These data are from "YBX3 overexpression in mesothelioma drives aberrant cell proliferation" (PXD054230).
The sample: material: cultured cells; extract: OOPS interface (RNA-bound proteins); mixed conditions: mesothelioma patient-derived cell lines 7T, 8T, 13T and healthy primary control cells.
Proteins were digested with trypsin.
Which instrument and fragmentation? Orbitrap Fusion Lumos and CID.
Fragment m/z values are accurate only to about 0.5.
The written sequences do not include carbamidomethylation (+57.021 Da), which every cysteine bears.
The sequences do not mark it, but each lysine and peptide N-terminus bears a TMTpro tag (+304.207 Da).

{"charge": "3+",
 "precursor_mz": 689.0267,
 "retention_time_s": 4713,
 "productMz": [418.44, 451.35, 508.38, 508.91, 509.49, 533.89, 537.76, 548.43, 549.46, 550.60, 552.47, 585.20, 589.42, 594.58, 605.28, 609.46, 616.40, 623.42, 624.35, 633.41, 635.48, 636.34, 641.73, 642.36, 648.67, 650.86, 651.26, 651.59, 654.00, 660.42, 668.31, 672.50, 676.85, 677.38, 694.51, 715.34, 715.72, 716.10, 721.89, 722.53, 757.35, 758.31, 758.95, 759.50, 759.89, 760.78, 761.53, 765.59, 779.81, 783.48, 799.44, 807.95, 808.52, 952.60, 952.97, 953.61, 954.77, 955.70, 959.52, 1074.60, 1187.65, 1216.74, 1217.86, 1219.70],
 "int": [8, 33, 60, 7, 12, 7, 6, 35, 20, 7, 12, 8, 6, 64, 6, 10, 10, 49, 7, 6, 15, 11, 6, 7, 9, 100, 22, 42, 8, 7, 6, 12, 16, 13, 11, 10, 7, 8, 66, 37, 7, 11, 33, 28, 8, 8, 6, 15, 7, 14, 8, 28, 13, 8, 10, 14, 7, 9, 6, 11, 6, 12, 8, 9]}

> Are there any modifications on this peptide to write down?
No modifications to list.

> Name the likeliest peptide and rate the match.
CSCASGFLLAADGK [confident, 99%]

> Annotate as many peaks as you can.
| m/z | ion |
|---|---|
| 451.35 | y1 |
| 508.38 | y2 |
| 537.76 | b7^2 |
| 552.47 | b2 |
| 589.42 | y9-H2O^2 |
| 594.58 | b8^2 |
| 623.42 | y3 |
| 624.35 | y3 13C |
| 650.86 | b9^2 |
| 694.51 | y4 |
| 721.89 | b11^2 |
| 757.35 | y12^2 |
| 765.59 | y5 |
| 783.48 | b4 |
| 807.95 | b13^2 |
| 1074.60 | b7 |
| 1187.65 | b8 |

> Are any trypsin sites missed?
None present.

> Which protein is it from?
Fibulin-2 (FBLN2, P98095), residues 926 to 939.

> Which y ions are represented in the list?
y1, y2, y3, y4, y5 and y12.